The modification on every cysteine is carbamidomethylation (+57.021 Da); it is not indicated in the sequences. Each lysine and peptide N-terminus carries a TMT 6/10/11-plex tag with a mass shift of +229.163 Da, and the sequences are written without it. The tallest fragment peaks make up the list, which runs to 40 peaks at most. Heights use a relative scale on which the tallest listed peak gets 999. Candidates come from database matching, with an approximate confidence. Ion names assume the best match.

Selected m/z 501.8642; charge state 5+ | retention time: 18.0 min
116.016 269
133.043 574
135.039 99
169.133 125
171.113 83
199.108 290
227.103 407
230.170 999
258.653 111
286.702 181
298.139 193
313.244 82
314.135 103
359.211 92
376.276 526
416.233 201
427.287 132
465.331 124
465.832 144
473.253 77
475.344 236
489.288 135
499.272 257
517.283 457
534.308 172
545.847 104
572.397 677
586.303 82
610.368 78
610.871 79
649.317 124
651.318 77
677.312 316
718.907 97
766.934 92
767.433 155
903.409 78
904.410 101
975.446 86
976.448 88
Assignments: 376.276 y(1), 475.344 y(2), 572.397 y(3), 286.702 y(3)++, 465.331 y(4)++, 359.211 b(1), 416.233 b(2), 517.283 b(3), 677.312 b(4), 903.409 b(6), 499.272 b(3)-H2O, 489.288 a(3), 649.317 a(4), 298.139 internal PEA, 314.135 internal PTD, 133.043 immonium C(cam), 230.170 intact tag, 465.832 y(4)++ 13C
Best hit: EGTCPEAPTDECKPVK
Posterior probability: 99%
Modified residues: only the fixed ones
Theoretical neutral mass: 2504.2859 Da
Precursor mass error: -0.5 ppm
Explained intensity: 65%
Backbone bonds with an ion: 9 of 15
Observed mass: 2504.285 Da
Order not shown by the fragments: P5-E6, A7-C12

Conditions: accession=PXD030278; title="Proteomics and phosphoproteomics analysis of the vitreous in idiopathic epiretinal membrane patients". The biological material was derived from Homo sapiens. Sample details: material: vitreous humor. Proteins were digested with trypsin. The measurements used Orbitrap Exploris 480 as the mass spectrometer and HCD for fragmentation.